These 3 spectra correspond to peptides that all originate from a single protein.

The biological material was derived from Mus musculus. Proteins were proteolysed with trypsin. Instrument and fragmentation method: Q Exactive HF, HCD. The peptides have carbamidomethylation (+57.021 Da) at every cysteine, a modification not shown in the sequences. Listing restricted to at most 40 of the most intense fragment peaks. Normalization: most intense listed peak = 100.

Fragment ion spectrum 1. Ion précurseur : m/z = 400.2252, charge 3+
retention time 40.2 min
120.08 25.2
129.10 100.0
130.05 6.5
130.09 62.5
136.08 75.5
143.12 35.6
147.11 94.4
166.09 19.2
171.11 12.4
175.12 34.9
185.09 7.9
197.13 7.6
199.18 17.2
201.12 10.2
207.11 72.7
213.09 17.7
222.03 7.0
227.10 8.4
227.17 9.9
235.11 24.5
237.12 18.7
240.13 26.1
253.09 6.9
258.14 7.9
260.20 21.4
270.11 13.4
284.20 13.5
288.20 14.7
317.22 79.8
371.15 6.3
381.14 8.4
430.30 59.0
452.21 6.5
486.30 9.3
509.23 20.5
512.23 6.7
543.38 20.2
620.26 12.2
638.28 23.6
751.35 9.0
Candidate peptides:
#1 EKPDGELLGIK | 99%
Peak annotations:
- y1, 147.11
- y2, 260.20
- y3, 317.22
- y4, 430.30
- y5, 543.38
- b2, 258.14
- y1-H2O, 129.10
- y1-NH3, 130.09
- b2-H2O, 240.13
- b4-H2O, 452.21
- b4-NH3(2+), 227.10
- b5-H2O, 509.23
- b6-H2O, 638.28
- b7-H2O, 751.35
- internal LG-CO, 143.12
- internal LG, 171.11
- internal PD-CO, 185.09
- internal LL-CO, 199.18
- internal PD, 213.09
- internal LL, 227.17
- internal PDG, 270.11
- internal LLG, 284.20
- internal PDGEL, 512.23

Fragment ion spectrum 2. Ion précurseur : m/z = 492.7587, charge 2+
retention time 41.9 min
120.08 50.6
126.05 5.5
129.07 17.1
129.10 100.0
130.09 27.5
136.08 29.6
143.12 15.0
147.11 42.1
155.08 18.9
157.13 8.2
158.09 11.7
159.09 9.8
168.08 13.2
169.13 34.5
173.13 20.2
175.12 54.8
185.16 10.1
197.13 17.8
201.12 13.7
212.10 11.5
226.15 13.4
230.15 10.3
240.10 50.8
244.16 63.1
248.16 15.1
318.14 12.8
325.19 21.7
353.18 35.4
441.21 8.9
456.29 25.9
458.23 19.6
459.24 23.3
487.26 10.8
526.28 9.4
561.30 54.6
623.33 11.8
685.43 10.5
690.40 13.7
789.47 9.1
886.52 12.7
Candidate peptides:
#1 (pyro)-QQLAPGYPK | 99%
Peak annotations:
- y1, 147.11
- y2, 244.16
- y5, 561.30
- b2, 240.10
- b3, 353.18
- y1-H2O, 129.10
- y1-NH3, 130.09
- y2-H2O, 226.15
- a2, 212.10
- a3, 325.19
- internal PGY, 318.14
- immonium Y, 136.08

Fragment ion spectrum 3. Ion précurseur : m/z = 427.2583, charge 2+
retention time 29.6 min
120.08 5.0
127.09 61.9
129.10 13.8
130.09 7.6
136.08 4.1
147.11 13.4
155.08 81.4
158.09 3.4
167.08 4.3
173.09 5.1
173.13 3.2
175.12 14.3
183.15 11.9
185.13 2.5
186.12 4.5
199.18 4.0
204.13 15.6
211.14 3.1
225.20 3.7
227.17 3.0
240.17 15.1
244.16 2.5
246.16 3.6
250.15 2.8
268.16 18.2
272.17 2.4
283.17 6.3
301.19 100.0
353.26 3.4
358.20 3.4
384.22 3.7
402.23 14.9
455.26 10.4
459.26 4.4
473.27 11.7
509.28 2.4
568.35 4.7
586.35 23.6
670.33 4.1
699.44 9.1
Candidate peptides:
#1 GPILATPGK | 99%
Peak annotations:
- y1, 147.11
- y2, 204.13
- y3, 301.19
- y4, 402.23
- y5, 473.27
- y6, 586.35
- b2, 155.08
- b3, 268.16
- y1-H2O, 129.10
- y1-NH3, 130.09
- y2-H2O, 186.12
- y3-H2O, 283.17
- y4-H2O, 384.22
- y5-H2O, 455.26
- y6-H2O, 568.35
- b3-H2O, 250.15
- a2, 127.09
- a3, 240.17
- internal AT, 173.09
- internal PI-CO, 183.15
- internal LA, 185.13
- internal IL-CO, 199.18
- internal PI, 211.14
- internal IL, 227.17

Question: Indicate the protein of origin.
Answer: Treacle protein (Tcof1, O08784).

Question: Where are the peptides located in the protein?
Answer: GPILATPGK (319-327), QQLAPGYPK (977-985), EKPDGELLGIK (1250-1260).

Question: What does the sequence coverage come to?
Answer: 2%, that is 29 of 1320 residues.